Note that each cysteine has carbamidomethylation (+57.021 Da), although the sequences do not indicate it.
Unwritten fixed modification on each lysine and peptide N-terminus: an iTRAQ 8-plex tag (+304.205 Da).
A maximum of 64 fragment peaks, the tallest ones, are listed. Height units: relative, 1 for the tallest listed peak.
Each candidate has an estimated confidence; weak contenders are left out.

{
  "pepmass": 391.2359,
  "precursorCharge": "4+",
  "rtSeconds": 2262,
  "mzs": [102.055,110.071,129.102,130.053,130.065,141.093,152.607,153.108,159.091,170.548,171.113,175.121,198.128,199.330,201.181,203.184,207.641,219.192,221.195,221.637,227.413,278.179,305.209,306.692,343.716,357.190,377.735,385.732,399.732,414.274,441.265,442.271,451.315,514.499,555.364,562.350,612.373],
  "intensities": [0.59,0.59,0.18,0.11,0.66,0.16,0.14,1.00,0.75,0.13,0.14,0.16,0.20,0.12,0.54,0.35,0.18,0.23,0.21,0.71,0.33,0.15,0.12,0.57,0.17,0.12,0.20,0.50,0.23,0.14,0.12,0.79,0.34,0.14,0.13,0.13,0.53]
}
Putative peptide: HLGWLAEK (confidence 95%)
Theoretical neutral mass: 1560.9238 Da
Precursor mass error: -5.9 ppm
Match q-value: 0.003
Measured neutral mass: 1560.914 Da
Order not fixed by the main ion series: L5-E7
Fragment matches:
451.315  y1+
442.271  b1+
221.637  b1++
278.179  b2++
612.373  b3+
306.692  b3++
399.732  b4++
562.350  y2-H2O+
414.274  a1+
171.113  int(LG)
357.190  int(LGW)
102.055  E immonium
110.071  H immonium
159.091  W immonium
305.209  whole tag

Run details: Species of origin: Capra hircus. Recorded for this sample: strain: Anhui white goat; material: ovary; itraq mix: prepubertal and pubertal ovaries. The protease here was trypsin. Acquired on Q Exactive HF.